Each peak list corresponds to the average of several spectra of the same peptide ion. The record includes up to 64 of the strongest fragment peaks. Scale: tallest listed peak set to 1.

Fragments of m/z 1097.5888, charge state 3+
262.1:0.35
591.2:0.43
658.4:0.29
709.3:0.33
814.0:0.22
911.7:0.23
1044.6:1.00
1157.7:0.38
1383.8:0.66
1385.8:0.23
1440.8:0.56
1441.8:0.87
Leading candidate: FIDNTDPAGIDHQ(+0.98)IAQLGPELATTLVIVISK
Confidence in the match: 25%
Runners-up: FIDNTDPAGIDHQIAQ(+0.98)LGPELATTLVIVISK (20%); FIDN(+0.98)TDPAGIDHQIAQLGPELATTLVIVISK (15%)
Too few site-determining ions to place the modification firmly.
Fragment assignments, assuming the first: 1044.6 (y10), 1383.8 (y13), 1440.8 (y14), 591.2 (b5), 1157.7 (y11), 658.4 (y6)

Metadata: Sample: Zea mays. Acquired with HCD fragmentation. The fragment scans are low resolution (about ±0.5 m/z).